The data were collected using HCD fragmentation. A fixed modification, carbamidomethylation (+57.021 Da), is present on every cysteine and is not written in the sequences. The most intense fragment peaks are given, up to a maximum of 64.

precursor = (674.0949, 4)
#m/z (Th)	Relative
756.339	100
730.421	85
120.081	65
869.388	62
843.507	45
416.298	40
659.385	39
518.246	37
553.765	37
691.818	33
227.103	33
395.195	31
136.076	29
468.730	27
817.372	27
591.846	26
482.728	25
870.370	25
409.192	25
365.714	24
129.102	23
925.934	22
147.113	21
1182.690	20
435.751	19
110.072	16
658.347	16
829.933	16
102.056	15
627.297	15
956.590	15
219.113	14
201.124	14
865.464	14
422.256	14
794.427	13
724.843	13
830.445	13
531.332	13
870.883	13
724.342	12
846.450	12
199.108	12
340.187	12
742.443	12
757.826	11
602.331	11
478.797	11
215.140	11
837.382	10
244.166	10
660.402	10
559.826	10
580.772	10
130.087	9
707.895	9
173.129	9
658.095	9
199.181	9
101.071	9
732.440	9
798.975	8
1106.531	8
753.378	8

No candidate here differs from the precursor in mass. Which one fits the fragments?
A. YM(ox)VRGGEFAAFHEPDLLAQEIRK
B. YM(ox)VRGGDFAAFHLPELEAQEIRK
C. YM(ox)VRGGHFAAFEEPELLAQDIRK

Answer: C (YM(ox)VRGGHFAAFEEPELLAQDIRK). Matched b and y fragment ions: 6 for A, 2 for B and 26 for C.

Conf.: very high, 99%
Labelled peaks:
imm. Q 101.071
imm. E 102.056
imm. H 110.072
imm. F 120.081
y1-18 129.102
y1-17 130.087
imm. Y 136.076
y1 147.113
internal-EP-28 199.108
internal-FA 219.113
internal-EP 227.103
internal-PEL 340.187
y6^2+ 365.714
b7^2+ 409.192
y3 416.298
y7^2+ 422.256
y8^2+ 478.797
b8^2+ 482.728
b9^2+ 518.246
y4 531.332
b10^2+ 553.765
y10^2+ 591.846
b11^2+ 627.297
p-64^4+ 658.095
p-64^4+ isotope 658.347
y5 659.385
b12^2+ 691.818
y6 730.421
b7-64 753.378
b13^2+ 756.339
y13^2+ 794.427
b7 817.372
y14^2+ 829.933
y7 843.507
y15^2+ 865.464
b15^2+ 869.388
b16^2+ 925.934
y8 956.590
b10 1106.531
y10 1182.690